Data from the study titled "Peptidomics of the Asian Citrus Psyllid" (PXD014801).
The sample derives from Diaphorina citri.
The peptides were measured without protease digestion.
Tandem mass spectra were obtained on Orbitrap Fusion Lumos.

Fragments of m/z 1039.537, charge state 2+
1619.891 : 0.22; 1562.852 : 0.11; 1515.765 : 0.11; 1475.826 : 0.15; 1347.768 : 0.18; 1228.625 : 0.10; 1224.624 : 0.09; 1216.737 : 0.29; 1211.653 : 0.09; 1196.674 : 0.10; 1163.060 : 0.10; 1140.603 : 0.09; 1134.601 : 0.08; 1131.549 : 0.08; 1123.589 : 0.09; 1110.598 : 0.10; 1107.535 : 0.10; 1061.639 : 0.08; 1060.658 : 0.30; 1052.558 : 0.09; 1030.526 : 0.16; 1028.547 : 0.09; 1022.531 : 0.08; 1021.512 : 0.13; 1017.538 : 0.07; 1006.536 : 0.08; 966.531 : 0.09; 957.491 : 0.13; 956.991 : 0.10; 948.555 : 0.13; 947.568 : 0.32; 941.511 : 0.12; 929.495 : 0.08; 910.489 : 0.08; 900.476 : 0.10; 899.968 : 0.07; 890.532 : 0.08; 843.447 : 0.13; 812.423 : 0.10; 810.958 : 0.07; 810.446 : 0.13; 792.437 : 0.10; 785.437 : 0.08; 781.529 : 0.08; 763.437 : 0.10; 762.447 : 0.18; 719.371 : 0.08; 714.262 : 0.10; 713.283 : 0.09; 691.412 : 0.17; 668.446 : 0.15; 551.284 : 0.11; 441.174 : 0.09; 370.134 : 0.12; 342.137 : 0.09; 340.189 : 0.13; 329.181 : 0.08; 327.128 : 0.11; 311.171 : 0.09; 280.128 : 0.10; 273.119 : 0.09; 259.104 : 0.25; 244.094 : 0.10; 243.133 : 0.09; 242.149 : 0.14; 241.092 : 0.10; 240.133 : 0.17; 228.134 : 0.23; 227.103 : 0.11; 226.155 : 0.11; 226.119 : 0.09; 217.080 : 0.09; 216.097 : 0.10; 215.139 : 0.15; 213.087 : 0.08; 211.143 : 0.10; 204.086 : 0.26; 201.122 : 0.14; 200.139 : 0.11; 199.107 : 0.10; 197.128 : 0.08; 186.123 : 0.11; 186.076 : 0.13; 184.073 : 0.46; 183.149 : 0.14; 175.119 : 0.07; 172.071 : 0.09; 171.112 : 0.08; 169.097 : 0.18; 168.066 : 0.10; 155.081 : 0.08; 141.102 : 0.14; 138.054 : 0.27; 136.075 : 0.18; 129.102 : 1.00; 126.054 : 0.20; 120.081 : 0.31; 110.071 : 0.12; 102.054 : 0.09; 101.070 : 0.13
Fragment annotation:
E immonium 102.054
F immonium 120.081
b(2) 172.071
AGS internal 216.097
b(3)-H2O 241.092
b(3) 259.104
AGSG internal 273.119
y(2) 280.128
b(4)-H2O 370.134
b(5)-H2O 441.174
y(6) 691.412
b(9)-H2O 713.283
b(9)-NH3 714.262
y(7) 762.447
y(17) 2+ 810.446
b(19) 2+ 843.447
y(8) 890.532
b(20) 2+ 899.968
b(20) 2+ 13C 900.476
y(19) 2+ 910.489
y(9) 947.568
b(21) 2+ 956.991
b(21) 2+ 13C 957.491
precursor-H2O 2+ 1030.526
y(10) 1060.658
y(12) 1216.737
y(13) 1347.768
y(15) 1475.826
b(17) 1515.765
y(16) 1562.852
y(17) 1619.891
Candidate: GNSEAGSGAMGVLGKAKGLLNF
Posterior probability: 0.99
Close rivals: none close
Matched intensity: 34%
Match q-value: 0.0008
Protein: Uncharacterized protein LOC103507921 isoform X2 (LOC103507921, A0A3Q0IVQ9)
Measured neutral mass: 2077.059 Da
Residues the ladder does not order: G1-N2, E4-A5, G8-A9, G11-V12, G18-L19